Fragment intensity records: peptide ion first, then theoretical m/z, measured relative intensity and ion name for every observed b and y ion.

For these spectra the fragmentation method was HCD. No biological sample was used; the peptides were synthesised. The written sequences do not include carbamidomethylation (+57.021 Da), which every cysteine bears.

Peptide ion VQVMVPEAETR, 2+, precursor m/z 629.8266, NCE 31
<peaks>
[175.119 98] <y1>
[228.134 1000] <b2>
[276.167 119] <y2>
[327.203 477] <b3>
[351.674 39] <y6 2+>
[405.209 10] <y3>
[458.243 159] <b4>
[476.246 102] <y4>
[557.312 62] <b5>
[580.292 14] <y10 2+>
[605.289 23] <y5>
[702.342 974] <y6>
[801.410 261] <y7>
[932.451 438] <y8>
[1031.519 719] <y9>
[1159.578 4] <y10>
</peaks>

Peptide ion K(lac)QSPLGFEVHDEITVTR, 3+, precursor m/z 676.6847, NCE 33
<peaks>
[175.119 242] <y1>
[276.167 90] <y2>
[329.182 646] <b2>
[375.235 63] <y3>
[416.214 490] <b3>
[417.222 89] <y7 2+>
[476.283 199] <y4>
[485.751 408] <y8 2+>
[535.285 152] <y9 2+>
[589.367 167] <y5>
[599.807 85] <y10 2+>
[626.351 21] <b5>
[673.341 113] <y11 2+>
[683.372 38] <b6>
[701.852 539] <y12 2+>
[718.409 358] <y6>
[720.344 13] <b12 2+>
[758.394 213] <y13 2+>
[806.920 789] <y14 2+>
[830.441 27] <b7>
[833.436 684] <y7>
[850.436 839] <y15 2+>
[914.465 28] <y16 2+>
[959.483 37] <b8>
[970.495 1000] <y8>
[1069.564 458] <y9>
[1198.606 393] <y10>
[1345.675 126] <y11>
[1402.696 376] <y12>
[1515.780 134] <y13>
[1612.833 21] <y14>
</peaks>

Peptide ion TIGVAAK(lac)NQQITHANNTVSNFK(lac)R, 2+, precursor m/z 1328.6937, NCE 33
<peaks>
[175.119 279] <y1>
[215.139 199] <b2>
[272.160 329] <b3>
[371.229 58] <b4>
[375.235 139] <y2>
[442.266 113] <b5>
[513.303 59] <b6>
[522.303 115] <y3>
[636.346 114] <y4>
[713.419 59] <b7>
[723.378 499] <y5>
[810.429 48] <b15 2+>
[822.447 164] <y6>
[923.495 124] <y7>
[955.521 50] <b9>
[972.488 149] <y16 2+>
[1037.537 195] <y8>
[1072.546 70] <y17 2+>
[1083.579 113] <b10>
[1108.064 156] <y18 2+>
[1143.583 234] <y19 2+>
[1151.580 468] <y9>
[1221.628 288] <y21 2+>
[1222.617 771] <y10>
[1359.676 689] <y11>
[1434.770 67] <b13>
[1460.724 1000] <y12>
[1505.807 79] <b14>
[1573.808 299] <y13>
[1701.867 252] <y14>
[1829.925 120] <y15>
[1943.968 196] <y16>
</peaks>

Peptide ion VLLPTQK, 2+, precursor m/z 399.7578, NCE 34
<peaks>
[147.113 108] <y1>
[213.160 653] <b2>
[237.140 89] <y4 2+>
[275.171 235] <y2>
[293.682 18] <y5 2+>
[376.219 278] <y3>
[473.272 1000] <y4>
[586.356 431] <y5>
[699.440 101] <y6>
</peaks>

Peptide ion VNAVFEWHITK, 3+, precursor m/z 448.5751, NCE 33
<peaks>
[147.113 1000] <y1>
[214.119 570] <b2>
[248.160 323] <y2>
[285.156 535] <b3>
[361.245 352] <y3>
[480.751 281] <y7 2+>
[498.303 489] <y4>
[684.383 664] <y5>
[813.425 490] <y6>
[960.494 832] <y7>
[1059.562 162] <y8>
</peaks>

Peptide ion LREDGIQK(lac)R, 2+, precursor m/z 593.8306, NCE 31
<peaks>
[175.119 1000] <y1>
[270.192 95] <b2>
[375.235 37] <y2>
[399.235 39] <b3>
[503.294 106] <y3>
[506.775 49] <b8 2+>
[514.262 511] <b4>
[537.289 66] <y8 2+>
[571.283 18] <b5>
[616.378 6] <y4>
[673.399 478] <y5>
[684.367 129] <b6>
[788.426 125] <y6>
[812.426 194] <b7>
[917.469 263] <y7>
[1012.542 97] <b8>
</peaks>

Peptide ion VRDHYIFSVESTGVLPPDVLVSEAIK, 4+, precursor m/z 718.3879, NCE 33
<peaks>
[147.113 201] <y1>
[260.197 43] <y2>
[336.167 39] <b5 2+>
[392.709 52] <b6 2+>
[466.243 78] <b7 2+>
[508.263 56] <b4>
[509.759 130] <b8 2+>
[535.808 109] <y10 2+>
[547.309 120] <y5>
[559.293 36] <b9 2+>
[584.335 1000] <y11 2+>
[623.814 276] <b10 2+>
[646.377 146] <y6>
[667.330 73] <b11 2+>
[671.326 103] <b5>
[718.922 54] <y14 2+>
[746.365 309] <b13 2+>
[759.461 89] <y7>
[784.410 124] <b6>
[795.899 172] <b14 2+>
[858.529 43] <y8>
[931.478 116] <b7>
[973.556 74] <y9>
[1018.510 68] <b8>
[1070.609 318] <y10>
[1117.579 96] <b9>
[1167.662 511] <y11>
[1246.621 113] <b10>
</peaks>

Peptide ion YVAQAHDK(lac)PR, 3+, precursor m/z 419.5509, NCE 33
<peaks>
[175.119 149] <y1>
[263.139 83] <b2>
[272.172 335] <y2>
[362.690 797] <y5 2+>
[398.209 306] <y6 2+>
[462.235 83] <b4>
[462.238 83] <y7 2+>
[472.288 738] <y3>
[497.757 482] <y8 2+>
[547.291 85] <y9 2+>
[587.315 890] <y4>
[724.374 746] <y5>
[795.411 1000] <y6>
[923.469 93] <y7>
[994.506 38] <y8>
</peaks>

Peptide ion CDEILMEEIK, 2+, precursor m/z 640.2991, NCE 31
<peaks>
[147.113 1000] <y1>
[260.197 448] <y2>
[276.065 797] <b2>
[389.239 104] <y3>
[405.107 969] <b3>
[518.192 302] <b4>
[518.282 476] <y4>
[631.276 221] <b5>
[649.323 767] <y5>
[762.316 30] <b6>
[762.407 879] <y6>
[875.491 184] <y7>
[1004.533 506] <y8>
</peaks>

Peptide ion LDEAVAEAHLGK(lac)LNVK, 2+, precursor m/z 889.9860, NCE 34
<peaks>
[147.113 295] <y1>
[229.118 962] <b2>
[246.181 209] <y2>
[358.161 596] <b3>
[360.224 297] <y3>
[429.198 826] <b4>
[473.308 224] <y4>
[490.798 94] <y8 2+>
[528.266 137] <b5>
[599.304 69] <b6>
[626.356 189] <y11 2+>
[673.424 79] <y5>
[675.891 96] <y12 2+>
[711.409 92] <y13 2+>
[728.346 53] <b7>
[730.446 684] <y6>
[799.383 50] <b8>
[833.444 61] <y15 2+>
[843.530 525] <y7>
[936.442 163] <b9>
[980.589 657] <y8>
[1049.526 136] <b10>
[1051.626 454] <y9>
[1180.668 343] <y10>
[1251.706 1000] <y11>
[1306.664 118] <b12>
[1350.774 245] <y12>
[1419.748 73] <b13>
[1421.811 118] <y13>
[1533.791 102] <b14>
</peaks>

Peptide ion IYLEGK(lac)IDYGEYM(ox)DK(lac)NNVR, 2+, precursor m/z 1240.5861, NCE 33
<peaks>
[175.119 429] <y1>
[274.187 101] <y2>
[277.155 1000] <b2>
[388.230 174] <y3>
[390.239 207] <b3>
[502.273 224] <y4>
[519.281 87] <b4>
[702.389 610] <y5>
[776.419 182] <b6>
[817.416 244] <y6>
[889.503 67] <b7>
[964.452 153] <y7>
[1004.530 66] <b8>
[1127.515 325] <y8>
[1256.558 128] <y9>
[1313.579 633] <y10>
[1476.642 260] <y11>
[1591.669 547] <y12>
[1704.753 219] <y13>
[1961.891 68] <y15>
</peaks>

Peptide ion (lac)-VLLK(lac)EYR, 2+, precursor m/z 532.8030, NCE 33
<peaks>
[172.097 78] <b1>
[175.119 212] <y1>
[285.181 368] <b2>
[334.174 40] <y4 2+>
[338.182 266] <y2>
[390.716 138] <y5 2+>
[398.265 40] <b3>
[447.258 29] <y6 2+>
[467.225 296] <y3>
[667.341 1000] <y4>
[780.425 814] <y5>
[893.509 418] <y6>
</peaks>

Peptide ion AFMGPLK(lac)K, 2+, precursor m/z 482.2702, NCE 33
<peaks>
[147.113 128] <y1>
[219.113 649] <b2>
[279.186 140] <y4 2+>
[307.697 26] <y5 2+>
[347.229 604] <y2>
[373.217 17] <y6 2+>
[407.175 20] <b4>
[409.217 33] <b7 2+>
[460.313 109] <y3>
[557.366 453] <y4>
[614.387 1000] <y5>
[617.312 66] <b6>
[745.428 874] <y6>
[817.428 74] <b7>
[892.496 41] <y7>
</peaks>